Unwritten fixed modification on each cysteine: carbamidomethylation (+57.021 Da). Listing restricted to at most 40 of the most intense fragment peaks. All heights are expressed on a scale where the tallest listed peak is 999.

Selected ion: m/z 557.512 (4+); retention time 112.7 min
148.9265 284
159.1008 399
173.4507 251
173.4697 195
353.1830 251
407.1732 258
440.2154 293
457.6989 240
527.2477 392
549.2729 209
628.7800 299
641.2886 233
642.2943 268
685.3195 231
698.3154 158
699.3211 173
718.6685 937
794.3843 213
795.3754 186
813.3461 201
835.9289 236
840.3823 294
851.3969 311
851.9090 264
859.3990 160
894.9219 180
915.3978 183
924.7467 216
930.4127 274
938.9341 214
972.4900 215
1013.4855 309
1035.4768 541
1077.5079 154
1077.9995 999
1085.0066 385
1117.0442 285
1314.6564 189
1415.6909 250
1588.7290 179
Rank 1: GEMLTYFLEGRTDGNSSHGR
Estimated confidence: 99%
Lower-ranked matches: none in contention
Elemental formula: C93H143N29O33S
Intensity explained: 65%
Backbone bonds with an ion: 12 of 19
Neutral mass: 2226.019 Da
Ion assignments:
148.9265 284 unknown
159.1008 399 z1
173.4507 251 unknown
173.4697 195 unknown
353.1830 251 z3
407.1732 258 z8²⁺
440.2154 293 z4
457.6989 240 z9²⁺
527.2477 392 z5
549.2729 209 c5
628.7800 299 z12²⁺
641.2886 233 z6
642.2943 268 z6+H
685.3195 231 z13²⁺
698.3154 158 z7
699.3211 173 z7+H
718.6685 937 z19³⁺
794.3843 213 c14²⁺
795.3754 186 unknown
813.3461 201 z8
835.9289 236 unknown
840.3823 294 z15²⁺
851.3969 311 c15²⁺
851.9090 264 unknown
859.3990 160 c7
894.9219 180 c16²⁺
915.3978 183 z9+H
924.7467 216 unknown
930.4127 274 y9
938.9341 214 unknown
972.4900 215 c8
1013.4855 309 unknown
1035.4768 541 c19²⁺
1077.5079 154 z19²⁺
1077.9995 999 unknown
1085.0066 385 unknown
1117.0442 285 unknown
1314.6564 189 c11
1415.6909 250 c12
1588.7290 179 unknown

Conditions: The specimen is from Mus musculus. Digestion: trypsin. Instrument = LTQ Orbitrap Elite; fragmentation = ETD.